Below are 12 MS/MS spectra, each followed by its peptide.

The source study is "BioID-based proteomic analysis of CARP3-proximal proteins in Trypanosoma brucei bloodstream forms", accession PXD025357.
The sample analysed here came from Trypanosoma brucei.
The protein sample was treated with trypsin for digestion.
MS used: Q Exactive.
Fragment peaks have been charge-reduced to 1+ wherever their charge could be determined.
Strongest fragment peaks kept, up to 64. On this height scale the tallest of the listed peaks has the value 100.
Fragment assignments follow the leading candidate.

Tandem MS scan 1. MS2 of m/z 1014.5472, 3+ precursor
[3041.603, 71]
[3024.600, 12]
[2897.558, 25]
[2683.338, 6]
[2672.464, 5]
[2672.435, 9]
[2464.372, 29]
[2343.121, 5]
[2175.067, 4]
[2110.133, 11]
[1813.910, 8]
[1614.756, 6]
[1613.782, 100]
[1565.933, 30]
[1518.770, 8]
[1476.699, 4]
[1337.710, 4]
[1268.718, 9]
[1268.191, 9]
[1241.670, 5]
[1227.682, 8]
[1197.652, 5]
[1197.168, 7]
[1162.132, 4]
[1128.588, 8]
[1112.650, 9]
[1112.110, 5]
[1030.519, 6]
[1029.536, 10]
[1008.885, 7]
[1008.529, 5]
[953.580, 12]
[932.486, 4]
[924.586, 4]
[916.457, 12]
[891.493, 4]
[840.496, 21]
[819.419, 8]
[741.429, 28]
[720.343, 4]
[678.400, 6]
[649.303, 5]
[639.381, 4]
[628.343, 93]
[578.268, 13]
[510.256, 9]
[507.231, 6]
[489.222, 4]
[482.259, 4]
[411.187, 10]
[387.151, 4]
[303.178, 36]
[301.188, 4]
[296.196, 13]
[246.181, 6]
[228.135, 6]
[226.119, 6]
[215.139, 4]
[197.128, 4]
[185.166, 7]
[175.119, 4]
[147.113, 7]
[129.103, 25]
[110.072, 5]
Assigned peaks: 147.113 = y1+ +K, 246.181 = y2+ +V, 924.586 = y9+, 1112.650 = y11+ +TS, 1227.682 = y12+ +D, 678.400 = y13++ +K, 1565.933 = y15+ +PL, 2110.133 = y21+, 1112.110 = y22++ +I, 1197.168 = y24++ +AV, 2464.372 = y25+ +A, 1268.191 = y26++ +A, 2672.464 = y27+ +H, 2897.558 = y29+ +PQ, 507.231 = b5+, 578.268 = b6+ +A, 649.303 = b7+ +A, 720.343 = b8+ +A, 819.419 = b9+ +V, 932.486 = b10+ +I, 1476.699 = b16+, 2175.067 = b23+, 2343.121 = b25+ +PA, 2683.338 = b28+ +LNI, 129.103 = y1-H2O+, 489.222 = b5-H2O+, 1008.529 = precursor-H2O+++, 1008.885 = precursor-NH3+++, 226.119 = int GPA, 110.072 = immonium H
Rank 1: GSPQHAAAVIGDTVGDPLKDTSGPALNILVK
Confidence: 99%
Precursor mass error: +0.2 ppm
Explained intensity: 33%

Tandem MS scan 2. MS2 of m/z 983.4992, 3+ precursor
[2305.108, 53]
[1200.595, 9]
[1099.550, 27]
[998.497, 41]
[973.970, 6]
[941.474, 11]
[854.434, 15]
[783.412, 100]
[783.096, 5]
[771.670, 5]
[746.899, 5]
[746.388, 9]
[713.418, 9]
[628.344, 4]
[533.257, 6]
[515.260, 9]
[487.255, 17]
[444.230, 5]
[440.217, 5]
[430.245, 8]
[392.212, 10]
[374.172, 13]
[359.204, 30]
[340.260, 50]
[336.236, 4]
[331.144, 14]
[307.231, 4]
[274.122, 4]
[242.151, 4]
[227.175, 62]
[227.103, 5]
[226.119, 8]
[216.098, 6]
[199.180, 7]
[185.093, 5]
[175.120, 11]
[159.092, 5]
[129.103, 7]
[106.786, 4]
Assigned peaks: 175.120 = y1+ +R, 359.204 = y3+ +PS, 430.245 = y4+ +A, 783.412 = y7+ +PQQ, 392.212 = y7++, 854.434 = y8+ +A, 941.474 = y9+ +S, 998.497 = y10+ +G, 1099.550 = y11+ +T, 1200.595 = y12+ +T, 227.175 = b2+ +LL, 340.260 = b3+ +I, 199.180 = a2+, 185.093 = int PS, 216.098 = int NT, 226.119 = int PQ, 227.103 = int PE, 374.172 = int PEF, 487.255 = int PEFL
Rank 1: LLIMPEFLPYNTGGTTTTGSAPQQAPSR
Confidence: 90%
Precursor mass error: +0.3 ppm
Explained intensity: 72%
Protein's organism: Trypanosoma brucei

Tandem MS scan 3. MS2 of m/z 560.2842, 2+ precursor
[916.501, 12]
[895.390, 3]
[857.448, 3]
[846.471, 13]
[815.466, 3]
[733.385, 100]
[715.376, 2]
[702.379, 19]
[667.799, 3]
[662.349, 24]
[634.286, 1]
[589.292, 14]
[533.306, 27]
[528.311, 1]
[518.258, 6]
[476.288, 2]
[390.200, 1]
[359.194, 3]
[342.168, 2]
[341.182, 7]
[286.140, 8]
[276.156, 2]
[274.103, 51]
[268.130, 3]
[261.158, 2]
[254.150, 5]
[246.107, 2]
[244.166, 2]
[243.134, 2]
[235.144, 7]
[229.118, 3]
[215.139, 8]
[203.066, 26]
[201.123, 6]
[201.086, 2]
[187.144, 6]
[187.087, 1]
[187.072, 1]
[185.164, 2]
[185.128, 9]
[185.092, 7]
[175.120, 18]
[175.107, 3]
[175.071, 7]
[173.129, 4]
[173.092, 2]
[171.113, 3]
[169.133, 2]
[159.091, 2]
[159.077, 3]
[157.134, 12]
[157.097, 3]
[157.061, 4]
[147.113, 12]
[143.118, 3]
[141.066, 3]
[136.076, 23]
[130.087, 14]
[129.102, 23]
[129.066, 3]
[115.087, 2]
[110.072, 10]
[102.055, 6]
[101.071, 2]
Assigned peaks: 175.120 = y1+ +R, 476.288 = y4+ +TTV, 533.306 = y5+ +G, 662.349 = y6+ +E, 733.385 = y7+ +A, 846.471 = y8+ +I, 203.066 = b2+ +SD, 274.103 = b3+ +A, 715.376 = y7-H2O+, 175.071 = a2+, 246.107 = a3+, 141.066 = int GT-H2O, 157.134 = int AI-CO, 159.077 = int GT, 173.092 = int AE-CO, 173.129 = int TV-CO, 185.128 = int AI, 187.072 = int DA, 201.086 = int AE, 201.123 = int TV, 359.194 = int GTTV, 102.055 = immonium E
Rank 1: SDAIAEGTTVR
Confidence: 99%
Precursor mass error: -2.6 ppm
Explained intensity: 57%
Protein's organism: Trypanosoma brucei

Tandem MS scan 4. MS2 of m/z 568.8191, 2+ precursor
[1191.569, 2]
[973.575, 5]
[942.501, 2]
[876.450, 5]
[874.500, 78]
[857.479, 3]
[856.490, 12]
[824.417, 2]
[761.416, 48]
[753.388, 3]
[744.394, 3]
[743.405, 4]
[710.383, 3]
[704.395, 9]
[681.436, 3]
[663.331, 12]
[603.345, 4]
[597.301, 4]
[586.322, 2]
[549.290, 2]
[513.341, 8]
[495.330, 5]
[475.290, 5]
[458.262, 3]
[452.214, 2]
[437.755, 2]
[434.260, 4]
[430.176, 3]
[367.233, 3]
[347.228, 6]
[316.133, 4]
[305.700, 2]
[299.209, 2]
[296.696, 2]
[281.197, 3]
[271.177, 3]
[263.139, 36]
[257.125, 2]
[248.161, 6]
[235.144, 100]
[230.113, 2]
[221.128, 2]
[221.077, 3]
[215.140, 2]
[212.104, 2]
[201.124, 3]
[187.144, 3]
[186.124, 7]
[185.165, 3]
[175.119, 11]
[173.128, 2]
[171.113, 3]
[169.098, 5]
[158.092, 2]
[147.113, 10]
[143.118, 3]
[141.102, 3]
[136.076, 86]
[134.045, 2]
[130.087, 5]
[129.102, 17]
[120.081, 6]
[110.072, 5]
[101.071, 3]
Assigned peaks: 147.113 = y1+ +K, 347.228 = y3+ +SL, 475.290 = y4+ +Q, 603.345 = y5+ +Q, 704.395 = y6+ +T, 761.416 = y7+ +G, 874.500 = y8+ +L, 437.755 = y8++, 973.575 = y9+ +V, 263.139 = b2+ +YV, 129.102 = y1-H2O+, 130.087 = y1-NH3+, 458.262 = y4-NH3+, 586.322 = y5-NH3+, 743.405 = y7-H2O+, 744.394 = y7-NH3+, 856.490 = y8-H2O+, 857.479 = y8-NH3+, 235.144 = a2+, 143.118 = int LG-CO, 171.113 = int LG, 173.128 = int SL-CO, 201.124 = int SL, 212.104 = int TQ-H2O, 230.113 = int TQ, 257.125 = int QQ, 101.071 = immonium Q, 136.076 = immonium Y
Rank 1: YVLGTQQSLK
Confidence: 99%
Precursor mass error: -0.1 ppm
Explained intensity: 77%
Protein's organism: Trypanosoma brucei

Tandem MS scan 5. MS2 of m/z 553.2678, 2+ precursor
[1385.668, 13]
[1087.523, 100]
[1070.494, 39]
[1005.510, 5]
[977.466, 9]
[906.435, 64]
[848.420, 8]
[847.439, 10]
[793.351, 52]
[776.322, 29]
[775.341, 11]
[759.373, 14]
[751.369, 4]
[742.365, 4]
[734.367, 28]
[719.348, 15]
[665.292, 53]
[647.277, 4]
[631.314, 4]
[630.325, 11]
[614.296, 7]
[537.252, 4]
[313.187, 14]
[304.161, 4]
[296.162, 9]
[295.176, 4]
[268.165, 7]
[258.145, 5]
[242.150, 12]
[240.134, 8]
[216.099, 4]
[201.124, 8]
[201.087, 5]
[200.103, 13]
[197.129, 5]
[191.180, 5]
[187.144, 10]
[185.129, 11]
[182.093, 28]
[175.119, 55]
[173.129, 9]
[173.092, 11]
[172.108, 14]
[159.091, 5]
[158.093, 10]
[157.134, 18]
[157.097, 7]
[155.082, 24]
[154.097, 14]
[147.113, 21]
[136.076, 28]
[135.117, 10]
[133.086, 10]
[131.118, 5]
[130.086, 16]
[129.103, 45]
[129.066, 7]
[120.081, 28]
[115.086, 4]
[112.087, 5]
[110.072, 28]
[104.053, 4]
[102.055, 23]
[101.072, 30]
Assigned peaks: 175.119 = y1+ +R, 304.161 = y2+ +E, 665.292 = y5+ +ETM, 793.351 = y6+ +Q, 906.435 = y7+ +L, 977.466 = y8+ +A, 200.103 = b2+ +QA, 313.187 = b3+ +L, 158.093 = y1-NH3+, 647.277 = y5-H2O+, 775.341 = y6-H2O+, 776.322 = y6-NH3+, 182.093 = b2-H2O+, 295.176 = b3-H2O+, 296.162 = b3-NH3+, 101.072 = a1+, 172.108 = a2+, 102.055 = immonium E, 104.053 = immonium M, 112.087 = immonium R-NH3
Rank 1: QALQETMER
Confidence: 99%
Precursor mass error: -2.1 ppm
Explained intensity: 41%
Protein's organism: Trypanosoma brucei

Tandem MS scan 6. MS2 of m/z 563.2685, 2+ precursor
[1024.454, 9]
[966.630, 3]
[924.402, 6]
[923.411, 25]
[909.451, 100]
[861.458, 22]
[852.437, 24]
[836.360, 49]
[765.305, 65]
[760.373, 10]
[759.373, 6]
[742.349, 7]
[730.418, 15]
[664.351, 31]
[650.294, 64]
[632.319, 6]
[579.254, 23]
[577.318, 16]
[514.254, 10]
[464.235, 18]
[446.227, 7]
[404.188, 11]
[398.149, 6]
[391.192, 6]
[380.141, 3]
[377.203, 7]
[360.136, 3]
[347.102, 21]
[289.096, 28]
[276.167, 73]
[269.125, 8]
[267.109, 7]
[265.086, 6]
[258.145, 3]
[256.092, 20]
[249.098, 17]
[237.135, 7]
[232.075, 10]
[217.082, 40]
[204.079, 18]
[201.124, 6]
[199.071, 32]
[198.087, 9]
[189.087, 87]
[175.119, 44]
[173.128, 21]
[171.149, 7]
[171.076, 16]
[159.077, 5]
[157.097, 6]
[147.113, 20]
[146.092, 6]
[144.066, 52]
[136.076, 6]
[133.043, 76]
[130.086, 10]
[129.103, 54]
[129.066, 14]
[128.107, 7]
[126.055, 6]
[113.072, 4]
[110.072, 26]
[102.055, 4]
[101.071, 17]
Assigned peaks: 147.113 = y1+ +K, 377.203 = y3+ +TE, 464.235 = y4+ +S, 577.318 = y5+ +L, 664.351 = y6+ +S, 852.437 = y8+ +ST, 909.451 = y9+ +G, 217.082 = b2+ +DT, 129.103 = y1-H2O+, 130.086 = y1-NH3+, 258.145 = y2-H2O+, 446.227 = y4-H2O+, 199.071 = b2-H2O+, 256.092 = b3-H2O+, 189.087 = a2+, 102.055 = immonium E
Rank 1: DTGSTSLSTEK
Confidence: 99%
Precursor mass error: +2.4 ppm
Explained intensity: 35%
Protein's organism: Trypanosoma brucei

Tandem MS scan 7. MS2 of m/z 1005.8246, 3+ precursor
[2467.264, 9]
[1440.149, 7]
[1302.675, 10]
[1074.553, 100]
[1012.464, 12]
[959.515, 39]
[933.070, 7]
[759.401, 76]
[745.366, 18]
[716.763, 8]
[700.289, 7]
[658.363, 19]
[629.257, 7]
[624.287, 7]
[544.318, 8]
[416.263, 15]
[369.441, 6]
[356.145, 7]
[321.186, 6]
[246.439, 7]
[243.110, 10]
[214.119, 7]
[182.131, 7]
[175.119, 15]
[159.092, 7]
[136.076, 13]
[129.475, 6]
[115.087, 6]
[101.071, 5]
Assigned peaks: 175.119 = y1+ +R, 416.263 = y3+ +QL, 544.318 = y4+ +Q, 658.363 = y5+ +N, 759.401 = y6+ +T, 959.515 = y8+ +SL, 1074.553 = y9+ +D, 629.257 = b8-H2O+, 700.289 = b9-H2O+, 1012.464 = b12-H2O+, 214.119 = int AAA, 243.110 = int NQ, 356.145 = int PEE, 101.071 = immonium Q
Rank 1: GGTSDASAAAQLSPEELENIDSLTNQQLR
Confidence: 90%
Precursor mass error: +3.0 ppm
Explained intensity: 73%
Protein's organism: Trypanosoma brucei

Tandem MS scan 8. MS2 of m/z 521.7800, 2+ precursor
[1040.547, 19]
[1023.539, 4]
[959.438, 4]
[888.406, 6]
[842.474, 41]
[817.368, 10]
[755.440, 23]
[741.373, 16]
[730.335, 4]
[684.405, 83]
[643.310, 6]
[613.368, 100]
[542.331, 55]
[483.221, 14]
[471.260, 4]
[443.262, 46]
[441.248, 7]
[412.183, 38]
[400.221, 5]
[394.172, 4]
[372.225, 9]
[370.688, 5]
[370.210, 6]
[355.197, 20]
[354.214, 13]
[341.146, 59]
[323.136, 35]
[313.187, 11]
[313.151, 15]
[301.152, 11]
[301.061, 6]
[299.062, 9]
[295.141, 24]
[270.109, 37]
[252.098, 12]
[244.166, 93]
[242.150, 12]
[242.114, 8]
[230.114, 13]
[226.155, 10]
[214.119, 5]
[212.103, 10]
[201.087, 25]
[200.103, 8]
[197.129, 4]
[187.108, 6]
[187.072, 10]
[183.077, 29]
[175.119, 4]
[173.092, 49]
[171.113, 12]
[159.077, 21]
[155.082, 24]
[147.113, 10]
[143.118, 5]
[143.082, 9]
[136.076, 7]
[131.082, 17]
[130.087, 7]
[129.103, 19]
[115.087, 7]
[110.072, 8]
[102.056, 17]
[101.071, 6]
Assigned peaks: 147.113 = y1+ +K, 244.166 = y2+ +P, 372.225 = y3+ +Q, 443.262 = y4+ +A, 542.331 = y5+ +V, 613.368 = y6+ +A, 684.405 = y7+ +A, 755.440 = y8+ +A, 842.474 = y9+ +S, 201.087 = b2+ +EA, 129.103 = y1-H2O+, 130.087 = y1-NH3+, 226.155 = y2-H2O+, 354.214 = y3-H2O+, 355.197 = y3-NH3+, 183.077 = b2-H2O+, 270.109 = b3-H2O+, 341.146 = b4-H2O+, 412.183 = b5-H2O+, 483.221 = b6-H2O+, 102.056 = a1+, 173.092 = a2+, 115.087 = int AA-CO, 131.082 = int AS-CO, 143.082 = int AA, 143.118 = int AV-CO, 159.077 = int AS, 171.113 = int AV, 200.103 = int AQ, 212.103 = int ASA-H2O, 214.119 = int AAA, 230.114 = int ASA, 242.150 = int AAV, 301.152 = int ASAA, 313.187 = int AAAV, 370.210 = int AVAQ, 101.071 = immonium Q
Rank 1: EASAAAVAQPK
Confidence: 99%
Precursor mass error: -0.0 ppm
Explained intensity: 78%

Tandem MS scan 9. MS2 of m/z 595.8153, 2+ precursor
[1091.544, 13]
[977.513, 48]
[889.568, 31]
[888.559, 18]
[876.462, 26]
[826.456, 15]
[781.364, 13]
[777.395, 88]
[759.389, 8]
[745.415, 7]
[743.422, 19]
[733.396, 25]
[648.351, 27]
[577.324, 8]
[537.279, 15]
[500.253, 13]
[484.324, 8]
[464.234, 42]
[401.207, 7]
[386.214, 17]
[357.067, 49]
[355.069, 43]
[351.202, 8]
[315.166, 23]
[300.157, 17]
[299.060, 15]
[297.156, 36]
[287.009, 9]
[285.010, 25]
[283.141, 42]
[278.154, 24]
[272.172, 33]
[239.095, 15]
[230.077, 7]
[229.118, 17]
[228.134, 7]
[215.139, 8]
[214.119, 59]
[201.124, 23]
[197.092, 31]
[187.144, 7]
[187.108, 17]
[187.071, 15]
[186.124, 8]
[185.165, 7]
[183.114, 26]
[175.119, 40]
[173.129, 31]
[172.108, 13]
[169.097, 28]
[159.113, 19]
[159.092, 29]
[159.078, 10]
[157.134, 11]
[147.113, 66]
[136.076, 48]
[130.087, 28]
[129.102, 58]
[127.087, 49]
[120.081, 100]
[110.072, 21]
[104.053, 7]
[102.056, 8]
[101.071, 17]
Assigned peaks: 147.113 = y1+ +K, 278.154 = y2+ +M, 464.234 = y3+ +W, 577.324 = y4+ +L, 648.351 = y5+ +A, 777.395 = y6+ +E, 876.462 = y7+ +V, 977.513 = y8+ +T, 1091.544 = y9+ +N, 214.119 = b2+ +VN, 315.166 = b3+ +T, 129.102 = y1-H2O+, 130.087 = y1-NH3+, 759.389 = y6-H2O+, 537.279 = y9-H2O++, 197.092 = b2-NH3+, 297.156 = b3-H2O+, 186.124 = a2+, 300.157 = int VEA, 500.253 = int EALW, 102.056 = immonium E, 104.053 = immonium M, 159.092 = immonium W
Rank 1: VNTVEALWMK
Confidence: 99%
Precursor mass error: -0.4 ppm
Explained intensity: 43%
Protein's organism: Trypanosoma brucei

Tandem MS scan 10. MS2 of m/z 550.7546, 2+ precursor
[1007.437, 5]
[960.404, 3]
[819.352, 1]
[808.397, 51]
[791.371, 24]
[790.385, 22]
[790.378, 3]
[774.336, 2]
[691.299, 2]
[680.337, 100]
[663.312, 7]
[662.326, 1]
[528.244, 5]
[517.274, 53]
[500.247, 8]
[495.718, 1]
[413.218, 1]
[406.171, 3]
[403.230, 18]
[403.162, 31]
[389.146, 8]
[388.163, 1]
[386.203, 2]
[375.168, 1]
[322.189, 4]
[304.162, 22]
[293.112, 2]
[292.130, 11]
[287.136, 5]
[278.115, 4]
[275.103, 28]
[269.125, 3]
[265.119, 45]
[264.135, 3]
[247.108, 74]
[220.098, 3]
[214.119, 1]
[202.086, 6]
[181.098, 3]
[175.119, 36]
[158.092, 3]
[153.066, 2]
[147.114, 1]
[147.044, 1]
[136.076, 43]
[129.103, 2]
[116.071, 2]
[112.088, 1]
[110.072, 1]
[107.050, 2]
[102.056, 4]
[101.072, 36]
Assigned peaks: 175.119 = y1+ +R, 304.162 = y2+ +E, 403.230 = y3+ +V, 517.274 = y4+ +N, 680.337 = y5+ +Y, 808.397 = y6+ +Q, 293.112 = b2+ +EY, 158.092 = y1-NH3+, 287.136 = y2-NH3+, 386.203 = y3-NH3+, 500.247 = y4-NH3+, 662.326 = y5-H2O+, 663.312 = y5-NH3+, 790.385 = y6-H2O+, 791.371 = y6-NH3+, 275.103 = b2-H2O+, 403.162 = b3-H2O+, 102.056 = a1+, 265.119 = a2+, 214.119 = int NV, 264.135 = int YQ-CO, 278.115 = int YN, 292.130 = int YQ, 406.171 = int QYN, 101.072 = immonium Q, 112.088 = immonium R-NH3, 136.076 = immonium Y
Rank 1: EYQYNVER
Confidence: 99%
Precursor mass error: +1.1 ppm
Explained intensity: 80%
Protein's organism: Trypanosoma brucei

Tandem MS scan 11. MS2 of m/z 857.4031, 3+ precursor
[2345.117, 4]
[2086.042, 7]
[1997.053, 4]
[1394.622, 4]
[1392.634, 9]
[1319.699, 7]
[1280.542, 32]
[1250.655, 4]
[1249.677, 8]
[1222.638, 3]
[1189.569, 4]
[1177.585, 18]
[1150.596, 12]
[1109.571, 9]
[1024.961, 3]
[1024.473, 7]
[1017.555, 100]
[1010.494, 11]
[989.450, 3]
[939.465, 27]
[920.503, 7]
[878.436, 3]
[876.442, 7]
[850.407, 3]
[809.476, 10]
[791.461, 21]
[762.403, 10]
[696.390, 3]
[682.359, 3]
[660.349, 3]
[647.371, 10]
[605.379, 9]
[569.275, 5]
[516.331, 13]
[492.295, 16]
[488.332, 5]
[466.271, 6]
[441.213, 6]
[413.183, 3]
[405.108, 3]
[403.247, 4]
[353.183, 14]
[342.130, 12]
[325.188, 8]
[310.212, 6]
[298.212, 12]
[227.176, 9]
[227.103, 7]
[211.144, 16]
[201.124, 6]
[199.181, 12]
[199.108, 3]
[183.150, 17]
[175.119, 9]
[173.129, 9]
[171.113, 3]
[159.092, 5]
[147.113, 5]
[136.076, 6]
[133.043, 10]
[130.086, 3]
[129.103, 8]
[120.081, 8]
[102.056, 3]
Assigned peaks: 175.119 = y1+ +R, 492.295 = y4+ +GFL, 605.379 = y5+ +L, 791.461 = y6+ +W, 920.503 = y7+ +E, 1017.555 = y8+ +P, 1177.585 = y9+ +C(cam), 403.247 = b3+ +RVF, 516.331 = b4+ +I, 647.371 = b5+ +M, 762.403 = b6+ +D, 876.442 = b7+ +N, 1280.542 = b10+ +C(cam)ED, 488.332 = a4+, 171.113 = int LG, 199.108 = int PE-CO, 227.103 = int PE, 405.108 = int C(cam)ED, 413.183 = int PEW, 102.056 = immonium E, 120.081 = immonium F, 133.043 = immonium C(cam), 159.092 = immonium W
Rank 1: RVFIMDNC(cam)EDLC(cam)PEWLGFLR
Confidence: 99%
Precursor mass error: -1.6 ppm
Explained intensity: 49%
Protein's organism: Trypanosoma brucei

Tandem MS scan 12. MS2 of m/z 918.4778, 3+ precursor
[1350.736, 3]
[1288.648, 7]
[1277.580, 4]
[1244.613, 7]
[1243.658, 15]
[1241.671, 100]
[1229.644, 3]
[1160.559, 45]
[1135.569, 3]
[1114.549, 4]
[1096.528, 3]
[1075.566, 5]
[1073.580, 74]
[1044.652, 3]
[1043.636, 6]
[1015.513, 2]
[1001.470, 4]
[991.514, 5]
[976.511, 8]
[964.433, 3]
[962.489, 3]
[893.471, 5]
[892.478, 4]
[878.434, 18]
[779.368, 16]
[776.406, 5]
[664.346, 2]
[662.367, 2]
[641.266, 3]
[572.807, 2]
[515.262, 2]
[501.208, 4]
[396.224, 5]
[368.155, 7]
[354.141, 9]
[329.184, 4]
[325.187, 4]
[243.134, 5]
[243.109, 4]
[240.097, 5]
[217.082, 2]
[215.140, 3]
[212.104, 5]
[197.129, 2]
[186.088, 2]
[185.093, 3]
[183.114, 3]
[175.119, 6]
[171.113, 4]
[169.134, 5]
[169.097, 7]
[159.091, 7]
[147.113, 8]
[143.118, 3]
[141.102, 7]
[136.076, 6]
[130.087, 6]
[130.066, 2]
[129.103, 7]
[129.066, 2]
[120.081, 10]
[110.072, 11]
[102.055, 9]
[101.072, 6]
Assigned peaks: 175.119 = y1+ +R, 662.367 = y6+, 776.406 = y7+ +N, 1073.580 = y10+ +PSL, 572.807 = y11++ +A, 1241.671 = y12+ +P, 329.184 = b4+, 515.262 = b5+ +W, 1001.470 = b10+, 1114.549 = b11+ +L, 1096.528 = b11-H2O+, 141.102 = int PA-CO, 143.118 = int GL-CO, 169.097 = int PA, 169.134 = int VP-CO, 171.113 = int GL, 185.093 = int PS, 197.129 = int VP, 215.140 = int LE-CO, 243.134 = int LE, 325.187 = int GVPA, 101.072 = immonium Q, 102.055 = immonium E, 159.091 = immonium W
Rank 1: GTGLWSAQEALEIGVPAPSLNMAVVSR
Confidence: 90%
Precursor mass error: -3.7 ppm
Explained intensity: 50%
Protein's organism: Trypanosoma brucei